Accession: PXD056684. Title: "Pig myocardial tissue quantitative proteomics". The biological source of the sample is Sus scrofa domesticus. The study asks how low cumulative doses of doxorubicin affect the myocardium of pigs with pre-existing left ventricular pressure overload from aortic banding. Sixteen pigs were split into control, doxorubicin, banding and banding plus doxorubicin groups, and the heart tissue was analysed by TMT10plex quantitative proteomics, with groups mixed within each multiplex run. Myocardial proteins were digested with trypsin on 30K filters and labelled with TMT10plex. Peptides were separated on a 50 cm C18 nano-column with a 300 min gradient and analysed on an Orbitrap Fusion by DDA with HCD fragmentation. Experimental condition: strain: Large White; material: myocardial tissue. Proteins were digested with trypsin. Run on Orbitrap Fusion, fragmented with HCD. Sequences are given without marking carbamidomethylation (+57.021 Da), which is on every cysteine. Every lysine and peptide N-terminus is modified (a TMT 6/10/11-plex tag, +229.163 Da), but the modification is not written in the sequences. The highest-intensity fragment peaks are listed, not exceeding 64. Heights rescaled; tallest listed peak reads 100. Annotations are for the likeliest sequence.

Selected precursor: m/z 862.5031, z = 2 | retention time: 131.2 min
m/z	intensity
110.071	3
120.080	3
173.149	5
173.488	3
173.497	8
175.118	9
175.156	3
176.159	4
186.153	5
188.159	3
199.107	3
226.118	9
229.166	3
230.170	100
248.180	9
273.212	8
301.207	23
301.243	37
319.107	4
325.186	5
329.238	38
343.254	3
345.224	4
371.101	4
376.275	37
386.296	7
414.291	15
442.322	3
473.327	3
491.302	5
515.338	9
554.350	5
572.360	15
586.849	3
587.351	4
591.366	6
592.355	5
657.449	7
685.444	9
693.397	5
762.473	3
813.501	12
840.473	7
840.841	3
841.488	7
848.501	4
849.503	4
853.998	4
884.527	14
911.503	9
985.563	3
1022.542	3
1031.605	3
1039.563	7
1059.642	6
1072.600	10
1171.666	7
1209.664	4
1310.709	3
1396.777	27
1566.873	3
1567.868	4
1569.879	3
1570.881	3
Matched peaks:
- 120.08: Imm-F
- 230.17: intact tag
- 273.21: a1
- 301.21: b1
- 376.28: y1
- 386.30: a2
- 414.29: b2
- 491.30: y2
- 515.34: b3
- 554.35: b4-H2O
- 572.36: b4
- 592.36: y3
- 657.45: a5
- 685.44: b5
- 693.40: y4
- 813.50: b6
- 840.47: y5
- 911.50: y6
- 1022.54: y7-NH3
- 1031.61: b8
- 1039.56: y7
- 1209.66: y9
- 1310.71: y10
ID: AITGIQAFTTDK 0.99
Mods: only the fixed ones; Monoisotopic mass: 1722.9922 Da; Share of listed intensity explained: 51%; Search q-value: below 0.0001
Further peaks fit a co-eluting peptide: VPQVSTPTLVEVAR, charge 2, m/z 863.01; its peaks: y1 175.12, y3 345.22, y9 985.56, y10 1072.60, y11 1171.67, y13 1396.78